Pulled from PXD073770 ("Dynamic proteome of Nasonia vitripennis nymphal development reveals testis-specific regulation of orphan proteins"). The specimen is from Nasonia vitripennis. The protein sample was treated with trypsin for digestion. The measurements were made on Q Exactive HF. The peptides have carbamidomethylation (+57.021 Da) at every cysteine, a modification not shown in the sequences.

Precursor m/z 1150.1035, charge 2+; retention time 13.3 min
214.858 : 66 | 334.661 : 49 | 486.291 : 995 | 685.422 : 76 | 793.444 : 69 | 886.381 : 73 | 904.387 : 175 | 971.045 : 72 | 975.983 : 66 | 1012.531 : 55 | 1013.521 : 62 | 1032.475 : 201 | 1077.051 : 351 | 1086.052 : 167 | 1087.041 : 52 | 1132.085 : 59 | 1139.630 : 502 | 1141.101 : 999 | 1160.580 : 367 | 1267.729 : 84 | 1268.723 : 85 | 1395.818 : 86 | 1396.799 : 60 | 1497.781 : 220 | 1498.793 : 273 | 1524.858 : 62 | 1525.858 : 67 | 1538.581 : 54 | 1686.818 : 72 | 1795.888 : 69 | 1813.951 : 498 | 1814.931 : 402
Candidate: ETEEASKEKKPVEEAKPLEK (prob. 90%)
Mods: none
Monoisotopic mass: 2298.1955 Da
Precursor mass error: -1.3 ppm
Share of listed intensity explained: 65%
Bond coverage: 8 of 19
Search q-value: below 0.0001
Neutral mass: 2298.192 Da
Residues whose order the peaks leave open: E1-K7, P11-E14, A15-K16, P17-L18
Interpreted peaks: y4 486.29 | y6 685.42 | b8-H2O 886.38 | b8 904.39 | b18^2 1012.53 | b9 1032.48 | b19^2 1077.05 | y10 1139.63 | prec-H2O^2 1141.10 | b10 1160.58 | y11 1267.73 | y11 isotope 1268.72 | y12 1395.82 | y13 1524.86 | y13 isotope 1525.86 | b16-H2O 1795.89